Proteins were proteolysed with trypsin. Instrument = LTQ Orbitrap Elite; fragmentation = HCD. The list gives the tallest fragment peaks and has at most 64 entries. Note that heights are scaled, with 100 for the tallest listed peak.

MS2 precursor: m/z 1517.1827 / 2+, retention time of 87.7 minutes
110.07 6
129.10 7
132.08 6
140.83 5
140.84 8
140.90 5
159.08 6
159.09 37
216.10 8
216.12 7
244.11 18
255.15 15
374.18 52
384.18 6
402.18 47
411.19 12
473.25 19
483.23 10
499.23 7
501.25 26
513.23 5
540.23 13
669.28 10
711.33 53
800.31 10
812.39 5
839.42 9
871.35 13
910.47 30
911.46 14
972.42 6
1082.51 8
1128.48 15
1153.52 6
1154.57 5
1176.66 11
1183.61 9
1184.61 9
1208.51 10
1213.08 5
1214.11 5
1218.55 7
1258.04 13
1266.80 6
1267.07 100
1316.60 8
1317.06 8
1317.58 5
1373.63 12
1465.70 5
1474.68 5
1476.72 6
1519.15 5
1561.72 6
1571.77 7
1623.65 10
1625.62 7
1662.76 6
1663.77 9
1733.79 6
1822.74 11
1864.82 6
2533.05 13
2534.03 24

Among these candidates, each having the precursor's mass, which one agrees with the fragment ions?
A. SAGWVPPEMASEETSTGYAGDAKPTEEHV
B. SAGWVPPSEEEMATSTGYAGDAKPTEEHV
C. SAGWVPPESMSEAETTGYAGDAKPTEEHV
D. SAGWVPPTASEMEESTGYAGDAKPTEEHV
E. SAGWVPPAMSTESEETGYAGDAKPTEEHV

Answer B: SAGWVPPSEEEMATSTGYAGDAKPTEEHV. Matched b and y ions: 18 for A, 20 for B, 16 for C, 17 for D and 16 for E.

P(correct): 0.99
Peak assignments: immonium H (110.07) | b(2) (159.08) | immonium W (159.09) | b(3) (216.10) | int. GW-CO (216.12) | int. GW (244.11) | y(2) (255.15) | a(4) (374.18) | y(3) (384.18) | b(4) (402.18) | int. PPSE (411.19) | a(5) (473.25) | b(5)-H2O (483.23) | b(5) (501.25) | y(4) (513.23) | int. PPSEE (540.23) | int. PPSEEE (669.28) | y(6) (711.33) | y(7) (839.42) | y(8) (910.47) | y(10) (1082.51) | b(23)-NH3++ (1153.52) | y(23)++ (1218.55) | y(24)-H2O++ (1258.04) | y(24)++ (1267.07) | y(12) (1316.60) | b(26)-NH3++ (1317.06) | y(13) (1373.63) | y(14) (1474.68) | y(15) (1561.72) | y(16) (1662.76) | y(16) M+1 (1663.77) | y(17) (1733.79) | y(18) (1864.82)